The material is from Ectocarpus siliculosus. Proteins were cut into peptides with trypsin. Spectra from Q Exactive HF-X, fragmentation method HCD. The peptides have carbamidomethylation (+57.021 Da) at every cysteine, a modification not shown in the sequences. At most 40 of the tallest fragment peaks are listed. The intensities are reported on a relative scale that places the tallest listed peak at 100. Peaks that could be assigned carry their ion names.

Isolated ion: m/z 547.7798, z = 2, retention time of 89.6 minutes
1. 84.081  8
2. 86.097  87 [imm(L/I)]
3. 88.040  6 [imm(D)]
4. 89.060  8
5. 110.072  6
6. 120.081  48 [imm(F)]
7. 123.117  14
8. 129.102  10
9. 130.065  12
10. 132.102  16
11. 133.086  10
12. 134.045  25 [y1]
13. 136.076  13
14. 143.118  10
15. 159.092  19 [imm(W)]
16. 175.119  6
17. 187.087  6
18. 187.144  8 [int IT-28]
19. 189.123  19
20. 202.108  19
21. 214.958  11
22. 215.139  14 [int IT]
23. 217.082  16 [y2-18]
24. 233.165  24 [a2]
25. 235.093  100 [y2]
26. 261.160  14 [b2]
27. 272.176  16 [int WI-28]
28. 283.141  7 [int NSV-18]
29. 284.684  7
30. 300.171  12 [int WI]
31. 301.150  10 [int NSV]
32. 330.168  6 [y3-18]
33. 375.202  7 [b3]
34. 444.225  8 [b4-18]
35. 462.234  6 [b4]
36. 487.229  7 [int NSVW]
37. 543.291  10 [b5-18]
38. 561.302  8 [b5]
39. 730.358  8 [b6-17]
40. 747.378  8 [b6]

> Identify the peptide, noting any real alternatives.
  FLNSVWITD, 99%

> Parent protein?
Similar to Solute carrier family 25 (Mitochondrial carrier citrate transporter), member 1 (Esi_0166_0030, D7FMB0), residues 284 to 292.